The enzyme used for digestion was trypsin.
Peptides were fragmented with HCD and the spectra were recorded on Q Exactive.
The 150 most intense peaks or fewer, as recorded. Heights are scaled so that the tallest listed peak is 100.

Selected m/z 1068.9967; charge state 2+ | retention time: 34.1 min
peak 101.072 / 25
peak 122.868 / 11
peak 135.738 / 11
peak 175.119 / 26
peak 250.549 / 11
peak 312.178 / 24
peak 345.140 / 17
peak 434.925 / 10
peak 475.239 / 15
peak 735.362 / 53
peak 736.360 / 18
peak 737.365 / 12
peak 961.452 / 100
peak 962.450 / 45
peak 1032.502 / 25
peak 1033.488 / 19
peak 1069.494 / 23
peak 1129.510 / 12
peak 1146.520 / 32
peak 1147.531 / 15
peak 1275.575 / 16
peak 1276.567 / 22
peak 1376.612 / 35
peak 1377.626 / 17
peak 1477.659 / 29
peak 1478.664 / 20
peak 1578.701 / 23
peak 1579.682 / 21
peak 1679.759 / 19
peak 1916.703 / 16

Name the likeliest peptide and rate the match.
ISQETTTTENAPEPYYHR
Reliability: 0.99
Not ruled out: n/a

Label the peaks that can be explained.
y1 175.119
y2 312.178
y3 475.239
y5 735.362
y7 961.452
y8 1032.502
y9 1146.520
y10 1275.575
y11 1376.612
y12 1477.659
y13 1578.701
y14 1679.759
y9-NH3 1129.510
int SQE 345.140
imm Q 101.072
y5 isotope 736.360
y5 2nd isotope 737.365
y7 isotope 962.450
y9 isotope 1147.531
y11 isotope 1377.626
y12 isotope 1478.664

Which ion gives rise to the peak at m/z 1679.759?
Peak m/z 1679.759 -> y14: the last 14 residues (TTTTENAPEPYYHR), charge 1+.

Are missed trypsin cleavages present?
Zero missed sites.

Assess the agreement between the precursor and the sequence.
The calculated m/z comes out at 1068.9953, for an error of +1.3 ppm.